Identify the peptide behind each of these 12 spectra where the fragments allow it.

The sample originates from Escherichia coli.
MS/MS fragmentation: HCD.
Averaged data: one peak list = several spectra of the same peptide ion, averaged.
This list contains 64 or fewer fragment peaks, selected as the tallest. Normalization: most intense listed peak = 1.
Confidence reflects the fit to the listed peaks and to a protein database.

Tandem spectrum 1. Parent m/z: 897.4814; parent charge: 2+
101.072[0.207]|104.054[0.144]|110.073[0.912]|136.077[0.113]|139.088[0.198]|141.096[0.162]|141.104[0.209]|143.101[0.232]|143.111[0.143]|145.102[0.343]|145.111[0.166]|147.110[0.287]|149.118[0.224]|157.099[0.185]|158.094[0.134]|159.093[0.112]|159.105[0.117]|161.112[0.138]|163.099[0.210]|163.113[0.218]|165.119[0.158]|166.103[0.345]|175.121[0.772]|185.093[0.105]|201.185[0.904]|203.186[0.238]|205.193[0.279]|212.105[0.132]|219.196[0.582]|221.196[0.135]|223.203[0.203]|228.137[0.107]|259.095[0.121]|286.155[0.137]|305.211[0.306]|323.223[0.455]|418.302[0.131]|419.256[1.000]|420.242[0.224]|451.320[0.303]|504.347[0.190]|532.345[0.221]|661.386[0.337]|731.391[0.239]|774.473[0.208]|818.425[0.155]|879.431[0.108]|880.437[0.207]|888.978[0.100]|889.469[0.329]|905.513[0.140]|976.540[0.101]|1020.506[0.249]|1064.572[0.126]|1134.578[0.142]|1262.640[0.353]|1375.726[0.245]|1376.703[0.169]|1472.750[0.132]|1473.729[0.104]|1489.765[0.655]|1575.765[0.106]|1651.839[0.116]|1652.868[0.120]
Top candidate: (itraq8)-NIELMASPSIMQR
Confidence: 99%
Modifications: an iTRAQ 8-plex tag on the N-terminus
Share of listed intensity explained: 35%
Bond coverage: 8 of 12
From protein: Glutathione-binding protein GsiB (gsiB, P75797)
Taxon: Escherichia coli
Peaks accounted for:
101.07 Imm-Q
104.05 Imm-M
158.09 y1-NH3+
175.12 y1+
286.16 y2-NH3+
305.21 whole tag
419.26 b1+
504.35 a2+
532.35 b2+
661.39 b3+
731.39 y6+
774.47 b4+
818.43 y7+
888.98 precursor-NH3++
889.47 y8+
905.51 b5+
976.54 b6+
1020.51 y9+
1262.64 y11+
1375.73 y12+

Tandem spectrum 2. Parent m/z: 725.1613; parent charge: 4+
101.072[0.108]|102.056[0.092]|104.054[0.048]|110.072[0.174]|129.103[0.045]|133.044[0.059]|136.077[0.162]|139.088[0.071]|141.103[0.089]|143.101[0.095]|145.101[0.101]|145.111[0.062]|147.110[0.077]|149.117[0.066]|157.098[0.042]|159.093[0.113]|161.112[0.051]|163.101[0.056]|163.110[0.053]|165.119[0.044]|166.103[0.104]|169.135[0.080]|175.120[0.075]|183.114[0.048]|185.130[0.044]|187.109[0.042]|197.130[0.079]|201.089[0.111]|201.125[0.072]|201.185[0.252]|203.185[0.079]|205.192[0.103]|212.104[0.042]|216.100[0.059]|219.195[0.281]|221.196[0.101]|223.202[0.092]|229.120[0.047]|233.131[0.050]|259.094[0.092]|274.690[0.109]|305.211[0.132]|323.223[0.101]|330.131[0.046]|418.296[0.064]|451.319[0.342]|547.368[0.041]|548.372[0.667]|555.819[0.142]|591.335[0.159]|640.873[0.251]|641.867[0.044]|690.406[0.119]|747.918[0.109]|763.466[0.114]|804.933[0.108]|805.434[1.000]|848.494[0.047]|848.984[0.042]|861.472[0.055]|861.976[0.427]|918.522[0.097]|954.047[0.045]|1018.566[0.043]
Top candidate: (itraq8)-K(itraq8)EEDAAVDDLLVEVSQPK(itraq8)
Confidence: 90%
Modifications: an iTRAQ 8-plex tag on the N-terminus, an iTRAQ 8-plex tag on K1 and an iTRAQ 8-plex tag on K18
Share of listed intensity explained: 26%
Bond coverage: 7 of 17
Peaks accounted for:
101.07 Imm-Q
102.06 Imm-E
274.69 y2++
305.21 whole tag
330.13 int. VDD
451.32 y1+
548.37 y2+
555.82 b4++
591.34 b5++
763.47 y4+
954.05 b12++
1018.57 b13++

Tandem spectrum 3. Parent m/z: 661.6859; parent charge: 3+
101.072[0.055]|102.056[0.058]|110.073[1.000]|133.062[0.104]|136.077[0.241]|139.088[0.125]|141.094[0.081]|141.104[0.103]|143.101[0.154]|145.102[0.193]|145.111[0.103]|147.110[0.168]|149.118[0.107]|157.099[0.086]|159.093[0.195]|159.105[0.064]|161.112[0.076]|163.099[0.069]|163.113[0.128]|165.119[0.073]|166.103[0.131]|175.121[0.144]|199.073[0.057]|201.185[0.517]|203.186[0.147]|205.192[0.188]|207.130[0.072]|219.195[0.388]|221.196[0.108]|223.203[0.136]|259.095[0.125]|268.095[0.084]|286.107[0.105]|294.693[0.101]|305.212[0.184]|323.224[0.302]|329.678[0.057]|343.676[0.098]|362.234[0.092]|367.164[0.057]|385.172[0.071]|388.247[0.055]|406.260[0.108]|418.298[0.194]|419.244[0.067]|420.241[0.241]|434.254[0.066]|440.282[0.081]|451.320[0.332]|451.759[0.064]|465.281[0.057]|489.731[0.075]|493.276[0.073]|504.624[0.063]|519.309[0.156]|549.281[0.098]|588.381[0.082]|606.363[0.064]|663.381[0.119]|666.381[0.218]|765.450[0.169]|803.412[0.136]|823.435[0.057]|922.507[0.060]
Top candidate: (itraq8)-TPDDSFLEWHK(itraq8)
Confidence: 90%
Modifications: an iTRAQ 8-plex tag on the N-terminus and an iTRAQ 8-plex tag on K11
Share of listed intensity explained: 23%
Bond coverage: 3 of 10
From protein: Bifunctional polymyxin resistance protein ArnA (arnA, P77398)
Taxon: Escherichia coli
Peaks accounted for:
102.06 Imm-E
110.07 Imm-H
159.09 Imm-W
294.69 y2++
305.21 whole tag
406.26 b1+
451.32 y1+
588.38 y2+

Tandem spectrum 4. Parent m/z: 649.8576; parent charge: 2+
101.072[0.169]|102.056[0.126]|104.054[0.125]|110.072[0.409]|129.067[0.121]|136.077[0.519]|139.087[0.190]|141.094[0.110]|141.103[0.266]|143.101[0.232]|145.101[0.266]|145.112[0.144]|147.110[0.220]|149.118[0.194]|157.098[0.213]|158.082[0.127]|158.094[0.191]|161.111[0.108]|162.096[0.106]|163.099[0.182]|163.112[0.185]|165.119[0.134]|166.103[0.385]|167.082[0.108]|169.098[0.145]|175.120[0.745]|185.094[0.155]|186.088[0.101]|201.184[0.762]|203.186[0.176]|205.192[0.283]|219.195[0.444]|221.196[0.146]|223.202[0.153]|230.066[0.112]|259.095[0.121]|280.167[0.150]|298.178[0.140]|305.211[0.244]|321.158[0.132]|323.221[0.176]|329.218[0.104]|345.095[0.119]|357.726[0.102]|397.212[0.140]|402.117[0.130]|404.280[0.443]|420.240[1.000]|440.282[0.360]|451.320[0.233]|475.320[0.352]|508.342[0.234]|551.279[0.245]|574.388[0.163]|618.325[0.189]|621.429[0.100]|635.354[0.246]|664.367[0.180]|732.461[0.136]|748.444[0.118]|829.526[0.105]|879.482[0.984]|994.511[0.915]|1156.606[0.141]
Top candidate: (itraq8)-N(deam)MLPSLYR
Confidence: 99%
Modifications: an iTRAQ 8-plex tag on the N-terminus and deamidation on N1
Share of listed intensity explained: 33%
Bond coverage: 4 of 7
From protein: Inducible lysine decarboxylase (cadA, P0A9H3)
Taxon: Escherichia coli
Peaks accounted for:
104.05 Imm-M
136.08 Imm-Y
158.09 y1-NH3+
175.12 y1+
280.17 int. LPS-H2O
298.18 int. LPS
305.21 whole tag
321.16 y2-NH3+
420.24 b1+
551.28 b2+
618.33 y5-NH3+
635.35 y5+
664.37 b3+
748.44 y6+
879.48 y7+

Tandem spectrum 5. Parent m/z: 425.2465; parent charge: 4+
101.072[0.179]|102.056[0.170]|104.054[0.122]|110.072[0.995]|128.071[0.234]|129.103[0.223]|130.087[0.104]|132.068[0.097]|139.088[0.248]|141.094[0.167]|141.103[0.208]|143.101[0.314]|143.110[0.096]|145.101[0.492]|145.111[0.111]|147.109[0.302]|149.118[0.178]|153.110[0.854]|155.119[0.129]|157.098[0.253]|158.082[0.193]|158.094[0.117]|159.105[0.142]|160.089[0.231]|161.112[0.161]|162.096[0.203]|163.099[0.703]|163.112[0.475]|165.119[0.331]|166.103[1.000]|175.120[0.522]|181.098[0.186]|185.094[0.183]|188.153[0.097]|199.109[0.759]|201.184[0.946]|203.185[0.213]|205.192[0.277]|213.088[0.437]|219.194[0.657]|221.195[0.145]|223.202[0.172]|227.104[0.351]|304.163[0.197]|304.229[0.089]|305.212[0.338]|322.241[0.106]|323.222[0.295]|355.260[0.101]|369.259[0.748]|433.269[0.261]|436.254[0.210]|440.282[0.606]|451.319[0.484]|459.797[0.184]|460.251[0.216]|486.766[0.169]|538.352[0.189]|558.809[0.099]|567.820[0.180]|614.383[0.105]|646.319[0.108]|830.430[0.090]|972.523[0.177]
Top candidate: (itraq8)-K(itraq8)ISN(deam)GEGVER
Confidence: 90%
Modifications: an iTRAQ 8-plex tag on the N-terminus, an iTRAQ 8-plex tag on K1 and deamidation on N4
Share of listed intensity explained: 13%
Bond coverage: 5 of 9
From protein: Large ribosomal subunit protein bL19 (rplS, P0A7K6)
Taxon: Escherichia coli
Peaks accounted for:
102.06 Imm-E
158.09 y1-NH3+
175.12 y1+
304.16 y2+
305.21 whole tag
369.26 b1++
460.25 y4+
646.32 y6+

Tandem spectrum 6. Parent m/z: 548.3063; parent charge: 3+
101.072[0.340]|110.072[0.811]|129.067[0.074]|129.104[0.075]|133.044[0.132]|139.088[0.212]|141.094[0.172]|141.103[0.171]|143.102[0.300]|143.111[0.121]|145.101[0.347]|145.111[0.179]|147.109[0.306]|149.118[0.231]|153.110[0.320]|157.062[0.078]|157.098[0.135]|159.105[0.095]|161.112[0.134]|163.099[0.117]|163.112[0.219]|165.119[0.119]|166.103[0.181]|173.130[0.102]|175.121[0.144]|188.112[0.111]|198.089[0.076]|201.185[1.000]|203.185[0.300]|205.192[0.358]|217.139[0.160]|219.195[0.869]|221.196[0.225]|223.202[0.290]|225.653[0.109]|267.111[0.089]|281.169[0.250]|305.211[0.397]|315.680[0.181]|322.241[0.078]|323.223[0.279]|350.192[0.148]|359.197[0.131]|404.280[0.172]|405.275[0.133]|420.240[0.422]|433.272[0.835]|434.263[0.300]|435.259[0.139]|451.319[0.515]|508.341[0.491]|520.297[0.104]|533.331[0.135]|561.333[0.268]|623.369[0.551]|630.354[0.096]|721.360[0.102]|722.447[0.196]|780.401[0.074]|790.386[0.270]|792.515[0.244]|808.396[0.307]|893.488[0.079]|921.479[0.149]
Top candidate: (itraq8)-QQC(cam)SLVDGK(itraq8)
Confidence: 99%
Modifications: an iTRAQ 8-plex tag on the N-terminus, carbamidomethylation on C3 and an iTRAQ 8-plex tag on K9
Share of listed intensity explained: 30%
Bond coverage: 8 of 8
From protein: Glucose-1-phosphatase (agp, P19926)
Taxon: Escherichia coli
Peaks accounted for:
101.07 Imm-Q
133.04 Imm-C(cam)
305.21 whole tag
405.28 a1+
433.27 b1+
451.32 y1+
508.34 y2+
533.33 a2+
561.33 b2+
623.37 y3+
721.36 b3+
780.40 a4+
790.39 b4-H2O+
808.40 b4+
893.49 a5+
921.48 b5+

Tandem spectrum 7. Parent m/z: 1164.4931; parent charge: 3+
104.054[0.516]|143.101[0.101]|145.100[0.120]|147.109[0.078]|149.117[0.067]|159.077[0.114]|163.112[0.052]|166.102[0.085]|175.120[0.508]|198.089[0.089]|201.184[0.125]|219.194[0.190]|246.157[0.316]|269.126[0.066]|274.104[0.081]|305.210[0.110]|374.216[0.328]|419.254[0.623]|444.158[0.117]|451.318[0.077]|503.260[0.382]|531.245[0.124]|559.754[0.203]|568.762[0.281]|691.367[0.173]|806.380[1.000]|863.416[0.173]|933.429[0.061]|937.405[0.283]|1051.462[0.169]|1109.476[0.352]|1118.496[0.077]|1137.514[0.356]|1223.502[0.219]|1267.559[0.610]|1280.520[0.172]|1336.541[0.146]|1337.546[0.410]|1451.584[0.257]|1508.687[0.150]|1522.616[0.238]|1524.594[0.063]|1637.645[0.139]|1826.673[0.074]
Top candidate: (itraq8)-NASNDGSEGMLGAGTGMDANGGN(deam)GNMSSEEQAR
Confidence: 55%
Other possibilities: (itraq8)-NASNDGSEGMLGAGTGMDANGGNGN(deam)MSSEEQAR (40%)
From protein: Peptidoglycan-associated lipoprotein (pal, P0A912)
Taxon: Escherichia coli
Peaks accounted for (best match):
104.05 Imm-M
159.08 int. AS
175.12 y1+
246.16 y2+
274.10 int. GSE
305.21 whole tag
374.22 y3+
419.25 b1+
503.26 y4+
691.37 b4+
863.42 b6+
933.43 b7-NH3+
937.41 y8+
1051.46 y9+
1118.50 b9-H2O+
1223.50 y11+
1267.56 b10+
1280.52 y12+
1337.55 y13+
1451.58 y14+
1508.69 b13+
1522.62 y15+
1637.65 y16+

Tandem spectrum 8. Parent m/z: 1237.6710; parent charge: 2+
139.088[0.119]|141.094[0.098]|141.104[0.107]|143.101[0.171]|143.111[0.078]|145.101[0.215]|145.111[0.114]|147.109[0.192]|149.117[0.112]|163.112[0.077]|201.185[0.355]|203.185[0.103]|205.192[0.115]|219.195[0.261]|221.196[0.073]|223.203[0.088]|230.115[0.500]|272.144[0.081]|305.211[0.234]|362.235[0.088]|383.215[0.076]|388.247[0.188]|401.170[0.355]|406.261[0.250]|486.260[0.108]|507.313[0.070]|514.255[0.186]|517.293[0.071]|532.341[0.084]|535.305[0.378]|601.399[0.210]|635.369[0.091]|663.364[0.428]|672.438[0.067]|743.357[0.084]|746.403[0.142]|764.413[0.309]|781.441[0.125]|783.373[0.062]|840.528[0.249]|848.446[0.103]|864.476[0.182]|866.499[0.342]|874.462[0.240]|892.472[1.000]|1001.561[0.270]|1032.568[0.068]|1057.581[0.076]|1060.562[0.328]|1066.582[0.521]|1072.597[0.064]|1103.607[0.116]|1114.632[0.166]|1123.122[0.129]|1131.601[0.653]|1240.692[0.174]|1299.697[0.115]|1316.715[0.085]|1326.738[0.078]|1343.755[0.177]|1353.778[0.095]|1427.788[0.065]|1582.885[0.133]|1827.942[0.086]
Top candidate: (itraq8)-TEQTQPAAPAK(itraq8)PTSDIPN
Confidence: 99%
Modifications: an iTRAQ 8-plex tag on the N-terminus and an iTRAQ 8-plex tag on K11
Share of listed intensity explained: 65%
Bond coverage: 11 of 17
From protein: Protein-export membrane protein SecG (secG, P0AG99)
Taxon: Escherichia coli
Peaks accounted for:
230.12 y2+
305.21 whole tag
401.17 int. PTSD
406.26 b1+
507.31 a2+
514.26 int. PTSDI
517.29 b2-H2O+
535.31 b2+
601.40 int. PAK(itraq8)
635.37 a3+
663.36 b3+
672.44 int. APAK(itraq8)
743.36 y7+
746.40 b4-H2O+
764.41 b4+
840.53 int. PAAPAK(itraq8)
864.48 a5+
866.50 b11++
874.46 b5-H2O+
892.47 b5+
1032.57 a7+
1057.58 b15-H2O++
1060.56 b7+
1066.58 b15++
1103.61 a8+
1123.12 b16++
1131.60 b8+
1299.70 b10+
1326.74 y10-NH3+
1343.76 y10+
1582.89 y13+

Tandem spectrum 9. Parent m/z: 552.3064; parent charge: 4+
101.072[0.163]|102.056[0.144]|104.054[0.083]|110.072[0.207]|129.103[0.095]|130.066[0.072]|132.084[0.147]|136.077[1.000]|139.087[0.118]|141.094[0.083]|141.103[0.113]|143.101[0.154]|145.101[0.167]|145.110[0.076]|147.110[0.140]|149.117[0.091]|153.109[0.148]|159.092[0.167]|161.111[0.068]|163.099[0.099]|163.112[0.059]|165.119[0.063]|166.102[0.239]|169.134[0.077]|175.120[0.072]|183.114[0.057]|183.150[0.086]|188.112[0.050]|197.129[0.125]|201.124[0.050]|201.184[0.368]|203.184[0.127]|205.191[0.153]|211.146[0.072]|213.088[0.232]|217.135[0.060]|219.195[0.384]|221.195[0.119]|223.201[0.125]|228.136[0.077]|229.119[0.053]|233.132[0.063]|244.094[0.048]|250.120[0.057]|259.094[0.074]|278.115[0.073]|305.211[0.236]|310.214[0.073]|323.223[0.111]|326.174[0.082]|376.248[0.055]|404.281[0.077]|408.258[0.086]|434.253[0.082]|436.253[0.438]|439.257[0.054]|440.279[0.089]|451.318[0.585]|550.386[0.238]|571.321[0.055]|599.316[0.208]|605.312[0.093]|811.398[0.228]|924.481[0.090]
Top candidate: (itraq8)-MYPDILNYDQVVK(itraq8)
Confidence: 99%
Modifications: an iTRAQ 8-plex tag on the N-terminus and an iTRAQ 8-plex tag on K13
Share of listed intensity explained: 39%
Bond coverage: 6 of 12
From protein: Anaerobic ribonucleoside-triphosphate reductase (nrdD, P28903)
Taxon: Escherichia coli
Peaks accounted for:
101.07 Imm-Q
104.05 Imm-M
136.08 Imm-Y
305.21 whole tag
326.17 int. PDI
408.26 a1+
436.25 b1+
439.26 int. PDIL
451.32 y1+
550.39 y2+
571.32 a2+
599.32 b2+
811.40 b4+
924.48 b5+

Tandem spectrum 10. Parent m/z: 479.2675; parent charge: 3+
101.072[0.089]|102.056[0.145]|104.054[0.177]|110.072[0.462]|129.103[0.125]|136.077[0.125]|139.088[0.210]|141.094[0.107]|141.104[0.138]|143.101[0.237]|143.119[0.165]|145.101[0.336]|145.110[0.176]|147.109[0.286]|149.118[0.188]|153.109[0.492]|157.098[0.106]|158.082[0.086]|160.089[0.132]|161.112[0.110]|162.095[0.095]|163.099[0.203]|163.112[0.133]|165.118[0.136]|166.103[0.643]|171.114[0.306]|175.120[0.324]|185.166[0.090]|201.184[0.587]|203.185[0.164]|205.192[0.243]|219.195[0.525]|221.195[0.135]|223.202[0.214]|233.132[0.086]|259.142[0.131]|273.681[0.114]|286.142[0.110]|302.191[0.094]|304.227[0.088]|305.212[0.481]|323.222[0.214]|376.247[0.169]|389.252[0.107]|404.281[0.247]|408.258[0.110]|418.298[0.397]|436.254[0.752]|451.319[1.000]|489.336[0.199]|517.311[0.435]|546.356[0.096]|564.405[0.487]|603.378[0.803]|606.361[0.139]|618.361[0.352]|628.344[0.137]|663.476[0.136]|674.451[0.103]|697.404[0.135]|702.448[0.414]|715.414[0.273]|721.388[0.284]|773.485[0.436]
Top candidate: (itraq8)-MIGDPTGALTR
Confidence: 99%
Modifications: an iTRAQ 8-plex tag on the N-terminus
Share of listed intensity explained: 23%
Bond coverage: 7 of 10
From protein: Alkyl hydroperoxide reductase C (ahpC, P0AE08)
Taxon: Escherichia coli
Peaks accounted for:
104.05 Imm-M
175.12 y1+
259.14 y2-NH3+
305.21 whole tag
389.25 y3+
408.26 a1+
436.25 b1+
517.31 y5+
606.36 b3+
618.36 y6+
697.40 y7-H2O+
715.41 y7+
721.39 b4+

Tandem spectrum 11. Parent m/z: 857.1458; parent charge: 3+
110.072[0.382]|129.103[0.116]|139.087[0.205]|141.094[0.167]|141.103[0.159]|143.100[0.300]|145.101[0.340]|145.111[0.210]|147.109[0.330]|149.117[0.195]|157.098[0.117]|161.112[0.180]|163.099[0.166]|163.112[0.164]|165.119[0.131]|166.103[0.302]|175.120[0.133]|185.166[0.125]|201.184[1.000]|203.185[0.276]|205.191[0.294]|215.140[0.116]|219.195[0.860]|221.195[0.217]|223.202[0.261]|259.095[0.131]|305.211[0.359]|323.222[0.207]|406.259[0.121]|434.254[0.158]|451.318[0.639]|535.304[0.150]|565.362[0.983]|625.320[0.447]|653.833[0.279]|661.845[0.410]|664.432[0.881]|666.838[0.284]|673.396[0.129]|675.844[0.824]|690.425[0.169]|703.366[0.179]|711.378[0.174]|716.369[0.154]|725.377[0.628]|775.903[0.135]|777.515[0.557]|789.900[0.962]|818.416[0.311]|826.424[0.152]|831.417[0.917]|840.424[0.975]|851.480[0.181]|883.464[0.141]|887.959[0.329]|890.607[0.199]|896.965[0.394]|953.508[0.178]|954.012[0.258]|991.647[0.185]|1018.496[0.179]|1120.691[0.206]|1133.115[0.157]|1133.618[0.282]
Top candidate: (itraq8)-TQRPSTC(cam)NTVETLLVNK(itraq8)
Confidence: 99%
Modifications: an iTRAQ 8-plex tag on the N-terminus, carbamidomethylation on C7 and an iTRAQ 8-plex tag on K17
Share of listed intensity explained: 54%
Bond coverage: 11 of 16
From protein: Gamma-glutamyl phosphate reductase (proA, P07004)
Taxon: Escherichia coli
Peaks accounted for:
215.14 int. TL
305.21 whole tag
406.26 b1+
451.32 y1+
565.36 y2+
625.32 b8++
664.43 y3+
666.84 b9-H2O++
673.40 b3-NH3+
675.84 b9++
690.43 b3+
716.37 b10-H2O++
725.38 b10++
777.52 y4+
789.90 b11++
831.42 b12-H2O++
840.42 b12++
851.48 precursor-NH3+++
883.46 y13-NH3++
887.96 b13-H2O++
890.61 y5+
896.97 b13++
953.51 b14++
954.01 b14++ iso1
991.65 y6+
1120.69 y7+

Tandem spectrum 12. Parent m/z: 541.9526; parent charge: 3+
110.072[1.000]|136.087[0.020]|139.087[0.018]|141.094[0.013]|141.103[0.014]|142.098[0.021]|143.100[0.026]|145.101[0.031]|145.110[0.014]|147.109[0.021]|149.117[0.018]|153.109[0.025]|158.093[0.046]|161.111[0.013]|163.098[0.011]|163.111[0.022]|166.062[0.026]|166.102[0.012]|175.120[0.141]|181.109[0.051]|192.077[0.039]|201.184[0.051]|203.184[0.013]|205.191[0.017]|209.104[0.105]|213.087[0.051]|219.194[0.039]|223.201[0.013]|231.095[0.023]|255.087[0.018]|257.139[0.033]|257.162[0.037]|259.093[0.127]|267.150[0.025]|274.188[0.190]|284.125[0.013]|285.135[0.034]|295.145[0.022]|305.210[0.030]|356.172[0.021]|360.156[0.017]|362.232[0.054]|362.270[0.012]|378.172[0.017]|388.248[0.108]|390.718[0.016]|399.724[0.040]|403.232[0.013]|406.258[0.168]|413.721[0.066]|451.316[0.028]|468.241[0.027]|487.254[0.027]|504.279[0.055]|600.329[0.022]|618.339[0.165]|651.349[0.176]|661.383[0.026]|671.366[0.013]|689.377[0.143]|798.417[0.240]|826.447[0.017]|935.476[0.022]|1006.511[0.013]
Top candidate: (itraq8)-TPDAHFFTEVR
Confidence: 99%
Modifications: an iTRAQ 8-plex tag on the N-terminus
Share of listed intensity explained: 78%
Bond coverage: 9 of 10
Peaks accounted for:
110.07 Imm-H
158.09 y1-NH3+
175.12 y1+
181.11 int. AH-CO
209.10 int. AH
213.09 int. PD
231.10 int. TE
257.14 int. HF-CO
257.16 y2-NH3+
267.15 int. FF-CO
274.19 y2+
284.13 int. PDA
285.14 int. HF
295.15 int. FF
305.21 whole tag
356.17 int. AHF
360.16 int. FTE-H2O
378.17 int. FTE
403.23 y3+
406.26 b1+
413.72 b5++
468.24 y7++
487.25 b6++
504.28 y4+
600.33 b3-H2O+
618.34 b3+
651.35 y5+
661.38 a4+
671.37 b4-H2O+
689.38 b4+
798.42 y6+
826.45 b5+
935.48 y7+
1006.51 y8+